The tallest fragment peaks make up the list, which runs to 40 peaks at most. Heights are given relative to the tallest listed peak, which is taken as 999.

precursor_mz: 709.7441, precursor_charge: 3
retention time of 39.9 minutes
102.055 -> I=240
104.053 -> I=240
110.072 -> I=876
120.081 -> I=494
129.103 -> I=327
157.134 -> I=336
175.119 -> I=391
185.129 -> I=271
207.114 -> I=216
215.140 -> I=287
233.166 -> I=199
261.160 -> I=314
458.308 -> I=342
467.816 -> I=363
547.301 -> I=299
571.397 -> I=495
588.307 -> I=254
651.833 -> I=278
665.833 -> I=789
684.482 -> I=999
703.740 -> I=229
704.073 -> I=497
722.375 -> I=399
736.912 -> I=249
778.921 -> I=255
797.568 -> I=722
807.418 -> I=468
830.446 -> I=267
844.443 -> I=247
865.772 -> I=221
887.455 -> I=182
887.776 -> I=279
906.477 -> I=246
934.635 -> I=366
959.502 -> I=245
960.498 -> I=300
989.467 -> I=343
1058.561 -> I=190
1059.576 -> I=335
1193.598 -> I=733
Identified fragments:
- y1, 175.119
- y4, 458.308
- y5, 571.397
- y6, 684.482
- y7, 797.568
- y8, 934.635
- y8++, 467.816
- b4, 547.301
- b6, 807.418
- b7, 906.477
- b10, 1193.598
- b11++, 665.833
- b12++, 722.375
- b13++, 778.921
- b10-H2O++, 588.307
- prec-H2O+++, 703.740
- prec-NH3+++, 704.073
- imm(E), 102.055
- imm(H), 110.072
Best candidate: RLNYPYVGTEHLLLGLIR - very high, 99%
PTMs: none | Error: +4.9 ppm | Backbone bonds with an ion: 9 of 17 | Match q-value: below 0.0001 | Measured neutral mass: 2126.210 Da

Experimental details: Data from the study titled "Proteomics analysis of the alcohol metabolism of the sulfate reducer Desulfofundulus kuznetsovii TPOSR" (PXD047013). Material from Desulfofundulus sp. TPOSR was analysed. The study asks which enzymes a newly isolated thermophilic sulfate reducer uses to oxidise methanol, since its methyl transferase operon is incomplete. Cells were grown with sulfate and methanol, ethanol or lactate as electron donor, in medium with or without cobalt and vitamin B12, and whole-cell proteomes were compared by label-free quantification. The sample: strain: TPOSR (DSM 110707); genome: GCF_011393055.1; material: cells; treatment: lactate (20 mM) as electron donor; time: mid-exponential phase. The sample was digested using trypsin. Mass spectrometer: Orbitrap Exploris 480. Fragmentation method: HCD.